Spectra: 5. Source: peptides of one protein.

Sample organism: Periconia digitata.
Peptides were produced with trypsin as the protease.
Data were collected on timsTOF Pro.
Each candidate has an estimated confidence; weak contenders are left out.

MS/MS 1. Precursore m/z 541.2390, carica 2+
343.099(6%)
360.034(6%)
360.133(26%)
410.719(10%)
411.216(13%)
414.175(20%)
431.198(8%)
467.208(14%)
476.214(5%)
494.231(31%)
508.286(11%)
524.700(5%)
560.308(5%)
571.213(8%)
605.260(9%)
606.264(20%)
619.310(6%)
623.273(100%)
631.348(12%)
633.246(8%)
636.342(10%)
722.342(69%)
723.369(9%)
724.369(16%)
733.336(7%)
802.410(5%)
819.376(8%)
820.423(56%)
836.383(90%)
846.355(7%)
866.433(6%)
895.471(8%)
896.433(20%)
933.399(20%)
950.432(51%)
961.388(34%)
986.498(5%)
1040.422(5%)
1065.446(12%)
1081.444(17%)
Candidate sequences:
* MNNVEFDGR (almost certain)
Annotated peaks:
| m/z | ion |
|---|---|
| 360.133 | b3 |
| 467.208 | y8-17^2+ |
| 494.231 | y4 |
| 571.213 | b5-17 |
| 605.260 | y5-18 |
| 623.273 | y5 |
| 722.342 | y6 |
| 836.383 | y7 |
| 933.399 | y8-17 |
| 950.432 | y8 |

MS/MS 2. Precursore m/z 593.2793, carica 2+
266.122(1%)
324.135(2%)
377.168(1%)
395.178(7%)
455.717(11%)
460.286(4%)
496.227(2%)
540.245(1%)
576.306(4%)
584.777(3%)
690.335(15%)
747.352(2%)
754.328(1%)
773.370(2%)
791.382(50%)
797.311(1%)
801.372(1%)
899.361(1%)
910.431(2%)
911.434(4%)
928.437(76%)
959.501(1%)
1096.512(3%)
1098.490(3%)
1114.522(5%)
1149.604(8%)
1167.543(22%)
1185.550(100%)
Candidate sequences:
* AWHTDDATLR (almost certain)
Annotated peaks:
| m/z | ion |
|---|---|
| 377.168 | b3-18 |
| 395.178 | b3 |
| 455.717 | y8-18^2+ |
| 460.286 | y4 |
| 496.227 | b4 |
| 584.777 | precursor-17^2+ |
| 690.335 | y6 |
| 773.370 | y7-18 |
| 791.382 | y7 |
| 797.311 | b7 |
| 910.431 | y8-18 |
| 928.437 | y8 |
| 1096.512 | y9-18 |
| 1114.522 | y9 |
| 1185.550 | precursor |

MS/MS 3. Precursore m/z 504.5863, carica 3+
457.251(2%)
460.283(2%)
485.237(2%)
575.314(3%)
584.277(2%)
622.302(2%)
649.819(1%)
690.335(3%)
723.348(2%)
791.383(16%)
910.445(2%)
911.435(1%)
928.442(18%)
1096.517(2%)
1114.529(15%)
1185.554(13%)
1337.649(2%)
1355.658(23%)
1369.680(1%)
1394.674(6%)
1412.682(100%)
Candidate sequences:
* VGGLAWHTDDATLR (almost certain)
Annotated peaks:
| m/z | ion |
|---|---|
| 460.283 | y4 |
| 575.314 | y5 |
| 584.277 | y10-18^2+ |
| 649.819 | y11^2+ |
| 690.335 | y6 |
| 791.383 | y7 |
| 928.442 | y8 |
| 1096.517 | y9-18 |
| 1114.529 | y9 |
| 1185.554 | y10 |
| 1337.649 | b13 |
| 1355.658 | y12 |
| 1394.674 | y13-18 |
| 1412.682 | y13 |

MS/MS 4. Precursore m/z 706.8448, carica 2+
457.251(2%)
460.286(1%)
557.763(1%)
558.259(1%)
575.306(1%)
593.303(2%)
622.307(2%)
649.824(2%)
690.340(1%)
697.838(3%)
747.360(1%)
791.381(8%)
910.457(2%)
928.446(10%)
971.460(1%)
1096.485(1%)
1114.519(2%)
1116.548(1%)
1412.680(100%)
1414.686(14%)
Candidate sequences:
* GGLAWHTDDATLR (almost certain)
Annotated peaks:
| m/z | ion |
|---|---|
| 460.286 | y4 |
| 557.763 | y9^2+ |
| 575.306 | y5 |
| 622.307 | b6 |
| 649.824 | y11^2+ |
| 690.340 | y6 |
| 697.838 | precursor-18^2+ |
| 791.381 | y7 |
| 928.446 | y8 |
| 1114.519 | y9 |
| 1412.680 | precursor |

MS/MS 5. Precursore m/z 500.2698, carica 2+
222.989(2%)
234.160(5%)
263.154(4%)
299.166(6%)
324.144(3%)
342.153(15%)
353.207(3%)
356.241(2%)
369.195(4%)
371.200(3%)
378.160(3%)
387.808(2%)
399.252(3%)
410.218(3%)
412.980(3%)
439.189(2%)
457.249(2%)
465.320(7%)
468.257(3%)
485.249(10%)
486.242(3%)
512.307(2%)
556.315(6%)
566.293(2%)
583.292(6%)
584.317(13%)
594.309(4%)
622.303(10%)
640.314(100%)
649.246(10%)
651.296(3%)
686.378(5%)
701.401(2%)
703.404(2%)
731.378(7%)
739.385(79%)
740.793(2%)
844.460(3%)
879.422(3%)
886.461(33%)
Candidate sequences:
* LFVGGLAWH (almost certain)
Annotated peaks:
| m/z | ion |
|---|---|
| 299.166 | internal GGLA |
| 324.144 | y2-18 |
| 342.153 | y2 |
| 583.292 | y5 |
| 640.314 | y6 |
| 739.385 | y7 |
| 844.460 | b8 |
| 886.461 | y8 |

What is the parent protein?
RRM domain-containing protein (PDIGIT_LOCUS2081, A0A9W4U7F3).

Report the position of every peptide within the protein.
LFVGGLAWH (4-12), VGGLAWHTDDATLR (6-19), GGLAWHTDDATLR (7-19), AWHTDDATLR (10-19), MNNVEFDGR (63-71).

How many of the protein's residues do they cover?
25 of 162 residues covered (15%).